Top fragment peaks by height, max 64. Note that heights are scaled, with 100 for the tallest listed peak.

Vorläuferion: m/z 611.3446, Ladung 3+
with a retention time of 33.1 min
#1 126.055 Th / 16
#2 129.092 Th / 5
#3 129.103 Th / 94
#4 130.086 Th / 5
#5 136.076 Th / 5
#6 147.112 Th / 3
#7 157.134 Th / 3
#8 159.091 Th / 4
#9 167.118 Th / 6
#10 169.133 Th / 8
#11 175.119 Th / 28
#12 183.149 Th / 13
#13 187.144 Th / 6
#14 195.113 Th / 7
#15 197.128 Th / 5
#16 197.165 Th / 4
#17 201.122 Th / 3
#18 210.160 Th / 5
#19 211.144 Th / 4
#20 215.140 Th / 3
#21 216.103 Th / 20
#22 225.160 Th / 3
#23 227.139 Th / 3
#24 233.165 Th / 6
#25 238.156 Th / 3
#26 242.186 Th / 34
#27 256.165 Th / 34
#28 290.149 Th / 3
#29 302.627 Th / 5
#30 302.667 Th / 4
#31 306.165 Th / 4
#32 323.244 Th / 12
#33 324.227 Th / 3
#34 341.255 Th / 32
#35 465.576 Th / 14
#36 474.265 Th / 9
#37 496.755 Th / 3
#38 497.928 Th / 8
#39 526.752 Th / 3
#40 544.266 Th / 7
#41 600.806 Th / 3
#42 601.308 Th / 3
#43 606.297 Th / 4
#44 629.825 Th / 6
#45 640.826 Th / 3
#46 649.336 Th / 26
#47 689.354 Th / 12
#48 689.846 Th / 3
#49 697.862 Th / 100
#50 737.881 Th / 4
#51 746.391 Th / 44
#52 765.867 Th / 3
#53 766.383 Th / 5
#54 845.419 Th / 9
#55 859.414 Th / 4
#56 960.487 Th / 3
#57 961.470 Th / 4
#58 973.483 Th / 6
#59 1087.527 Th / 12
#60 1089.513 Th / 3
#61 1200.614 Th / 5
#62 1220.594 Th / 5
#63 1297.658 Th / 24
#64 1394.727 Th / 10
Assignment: LKVPPPINQFSHALDR
Estimated probability: 99%
Formula: C84H134N24O22
Precursor mass error: +0.8 ppm
Share of listed intensity explained: 59%
Bond coverage: 12 of 15
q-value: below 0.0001
Protein: 60S ribosomal protein L7a (EmuJ_000887400, A0A068YD67)
Matched peaks:
#1 126.055 Th / 16 (unassigned)
#2 129.092 Th / 5 (unassigned)
#3 129.103 Th / 94 (unassigned)
#4 130.086 Th / 5 (unassigned)
#5 136.076 Th / 5 (unassigned)
#6 147.112 Th / 3 (unassigned)
#7 157.134 Th / 3 (unassigned)
#8 159.091 Th / 4 (unassigned)
#9 167.118 Th / 6 (internal-PP-28)
#10 169.133 Th / 8 (internal-VP-28)
#11 175.119 Th / 28 (y1)
#12 183.149 Th / 13 (unassigned)
#13 187.144 Th / 6 (unassigned)
#14 195.113 Th / 7 (internal-PP)
#15 197.128 Th / 5 (internal-VP)
#16 197.165 Th / 4 (unassigned)
#17 201.122 Th / 3 (unassigned)
#18 210.160 Th / 5 (unassigned)
#19 211.144 Th / 4 (b4-17(2+))
#20 215.140 Th / 3 (unassigned)
#21 216.103 Th / 20 (unassigned)
#22 225.160 Th / 3 (b2-17)
#23 227.139 Th / 3 (unassigned)
#24 233.165 Th / 6 (unassigned)
#25 238.156 Th / 3 (unassigned)
#26 242.186 Th / 34 (b2)
#27 256.165 Th / 34 (unassigned)
#28 290.149 Th / 3 (y2)
#29 302.627 Th / 5 (unassigned)
#30 302.667 Th / 4 (unassigned)
#31 306.165 Th / 4 (y5(2+))
#32 323.244 Th / 12 (b3-18)
#33 324.227 Th / 3 (b3-17)
#34 341.255 Th / 32 (b3)
#35 465.576 Th / 14 (unassigned)
#36 474.265 Th / 9 (y4)
#37 496.755 Th / 3 (unassigned)
#38 497.928 Th / 8 (y13(3+))
#39 526.752 Th / 3 (unassigned)
#40 544.266 Th / 7 (y9(2+))
#41 600.806 Th / 3 (y10(2+))
#42 601.308 Th / 3 (y10(2+) iso1)
#43 606.297 Th / 4 (unassigned)
#44 629.825 Th / 6 (unassigned)
#45 640.826 Th / 3 (y11-17(2+))
#46 649.336 Th / 26 (y11(2+))
#47 689.354 Th / 12 (y12-17(2+))
#48 689.846 Th / 3 (unassigned)
#49 697.862 Th / 100 (y12(2+))
#50 737.881 Th / 4 (y13-17(2+))
#51 746.391 Th / 44 (y13(2+))
#52 765.867 Th / 3 (unassigned)
#53 766.383 Th / 5 (unassigned)
#54 845.419 Th / 9 (y7)
#55 859.414 Th / 4 (unassigned)
#56 960.487 Th / 3 (unassigned)
#57 961.470 Th / 4 (unassigned)
#58 973.483 Th / 6 (y8)
#59 1087.527 Th / 12 (y9)
#60 1089.513 Th / 3 (unassigned)
#61 1200.614 Th / 5 (y10)
#62 1220.594 Th / 5 (unassigned)
#63 1297.658 Th / 24 (y11)
#64 1394.727 Th / 10 (y12)

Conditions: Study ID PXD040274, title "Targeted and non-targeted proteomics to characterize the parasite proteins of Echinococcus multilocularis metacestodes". The biological material was derived from Echinococcus multilocularis. Sample details: material: metacestode vesicle tissue; method: nanoLC C18, Q Exactive, data-dependent label-free. Enzymatic digestion was performed using trypsin. How were the ions fragmented? By HCD.